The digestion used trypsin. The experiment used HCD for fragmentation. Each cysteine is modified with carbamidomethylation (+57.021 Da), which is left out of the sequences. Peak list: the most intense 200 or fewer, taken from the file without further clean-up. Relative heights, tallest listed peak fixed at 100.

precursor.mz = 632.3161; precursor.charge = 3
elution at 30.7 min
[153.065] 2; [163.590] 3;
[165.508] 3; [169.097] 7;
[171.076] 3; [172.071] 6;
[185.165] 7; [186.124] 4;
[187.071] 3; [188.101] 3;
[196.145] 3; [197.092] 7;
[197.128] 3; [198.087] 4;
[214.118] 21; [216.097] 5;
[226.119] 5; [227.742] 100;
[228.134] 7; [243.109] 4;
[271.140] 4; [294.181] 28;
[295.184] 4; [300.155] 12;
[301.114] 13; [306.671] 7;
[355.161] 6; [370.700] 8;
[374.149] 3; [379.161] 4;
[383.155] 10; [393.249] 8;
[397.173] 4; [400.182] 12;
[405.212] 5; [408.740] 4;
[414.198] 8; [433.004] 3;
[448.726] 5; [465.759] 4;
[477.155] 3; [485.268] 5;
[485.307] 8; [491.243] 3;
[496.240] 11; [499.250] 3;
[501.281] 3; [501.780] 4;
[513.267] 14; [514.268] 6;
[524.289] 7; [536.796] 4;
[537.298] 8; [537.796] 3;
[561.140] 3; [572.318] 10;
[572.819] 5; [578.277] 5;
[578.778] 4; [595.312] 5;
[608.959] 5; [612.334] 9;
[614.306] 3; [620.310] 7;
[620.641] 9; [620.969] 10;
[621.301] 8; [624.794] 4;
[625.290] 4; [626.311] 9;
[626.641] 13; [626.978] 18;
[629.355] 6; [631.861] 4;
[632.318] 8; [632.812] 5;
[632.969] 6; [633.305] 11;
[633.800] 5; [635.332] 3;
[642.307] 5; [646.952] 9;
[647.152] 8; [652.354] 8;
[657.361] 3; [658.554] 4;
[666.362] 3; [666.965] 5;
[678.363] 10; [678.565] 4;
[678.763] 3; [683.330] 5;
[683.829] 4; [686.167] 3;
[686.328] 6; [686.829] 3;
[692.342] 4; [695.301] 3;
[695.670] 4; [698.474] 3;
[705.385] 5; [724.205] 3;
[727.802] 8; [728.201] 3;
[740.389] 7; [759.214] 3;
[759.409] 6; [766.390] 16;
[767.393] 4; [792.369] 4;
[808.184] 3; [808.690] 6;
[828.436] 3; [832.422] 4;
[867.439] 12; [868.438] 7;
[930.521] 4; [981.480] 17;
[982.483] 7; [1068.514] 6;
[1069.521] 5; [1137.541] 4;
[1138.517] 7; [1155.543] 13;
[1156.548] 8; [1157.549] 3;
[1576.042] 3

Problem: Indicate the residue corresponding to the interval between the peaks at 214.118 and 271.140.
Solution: The interval measures 57.022 and matches glycine (G), residue mass 57.021.

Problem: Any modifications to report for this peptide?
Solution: No, none.

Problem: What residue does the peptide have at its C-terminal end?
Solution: Lysine, K.

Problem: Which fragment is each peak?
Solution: {"294.181": "y2", "393.249": "y3", "197.128": "y3++", "524.289": "y4", "652.354": "y5", "766.390": "y6", "867.439": "y7", "981.480": "y8", "491.243": "y8++", "1068.514": "y9", "1155.543": "y10", "578.277": "y10++", "642.307": "y11++", "214.118": "b2", "271.140": "b3", "400.182": "b4", "513.267": "b5", "612.334": "b6", "740.389": "b7", "1137.541": "y10-H2O", "1138.517": "y10-NH3", "683.330": "y12-NH3++", "197.092": "b2-NH3", "383.155": "b4-NH3", "496.240": "b5-NH3", "595.312": "b6-NH3", "186.124": "a2", "485.268": "a5", "626.311": "precursor-H2O+++", "626.641": "precursor-NH3+++", "632.318": "precursor+++", "300.155": "GEI internal", "301.114": "NGE internal", "374.149": "NQM internal", "414.198": "NGEI internal", "295.184": "y2 M+1", "514.268": "b5 M+1", "578.778": "y10++ M+1", "626.978": "precursor-NH3+++ M+1", "683.829": "y12-NH3++ M+1", "767.393": "y6 M+1", "868.438": "y7 M+1", "982.483": "y8 M+1", "1069.521": "y9 M+1", "1156.548": "y10 M+1", "1157.549": "y10 M+2"}

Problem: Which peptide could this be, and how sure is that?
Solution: VNGEIVQSSNTNQMVFK (confident, 99%)

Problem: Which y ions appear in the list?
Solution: y2, y3, y4, y5, y6, y7, y8, y9, y10 and y11.